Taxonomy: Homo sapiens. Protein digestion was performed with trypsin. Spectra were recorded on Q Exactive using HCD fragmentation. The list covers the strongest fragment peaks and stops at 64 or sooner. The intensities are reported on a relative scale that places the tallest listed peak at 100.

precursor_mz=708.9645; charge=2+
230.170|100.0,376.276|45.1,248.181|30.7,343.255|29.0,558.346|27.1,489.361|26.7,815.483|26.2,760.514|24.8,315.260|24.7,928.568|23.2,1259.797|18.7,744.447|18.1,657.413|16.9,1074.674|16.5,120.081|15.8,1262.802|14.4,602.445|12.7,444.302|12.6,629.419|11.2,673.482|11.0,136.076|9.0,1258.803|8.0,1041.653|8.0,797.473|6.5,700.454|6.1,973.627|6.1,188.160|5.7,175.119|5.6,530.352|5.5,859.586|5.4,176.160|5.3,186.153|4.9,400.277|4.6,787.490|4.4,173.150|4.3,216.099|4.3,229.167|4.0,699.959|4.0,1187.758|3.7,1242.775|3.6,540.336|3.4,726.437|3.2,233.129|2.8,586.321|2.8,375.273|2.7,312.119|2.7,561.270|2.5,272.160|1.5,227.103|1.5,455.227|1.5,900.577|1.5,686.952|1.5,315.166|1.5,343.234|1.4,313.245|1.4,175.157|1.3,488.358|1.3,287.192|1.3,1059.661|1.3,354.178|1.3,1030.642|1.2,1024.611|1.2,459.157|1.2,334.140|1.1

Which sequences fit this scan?
(tmt)-ITNVSAIIK(tmt)
Confidence: confident, 99%
Other possibilities: none close

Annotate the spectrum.
376.276  y1 +K(tmt)
489.361  y2 +I
602.445  y3 +I
673.482  y4 +A
760.514  y5 +S
859.586  y6 +V
973.627  y7 +N
1074.674  y8 +T
343.255  b1 +(tmt)-I
444.302  b2 +T
558.346  b3 +N
657.413  b4 +V
744.447  b5 +S
815.483  b6 +A
928.568  b7 +I
1041.653  b8 +I
540.336  b3-H2O
726.437  b5-H2O
797.473  b6-H2O
315.260  a1
530.352  a3
629.419  a4
787.490  a6
900.577  a7
699.959  p-H2O++
700.454  p-NH3++
216.099  int. TN
272.160  int. SAI
315.166  int. TNV
230.170  whole tag

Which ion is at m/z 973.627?
The ion observed at m/z 973.627 is y7. It represents the last 7 residues (NVSAIIK), charge 1+.

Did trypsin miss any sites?
None present.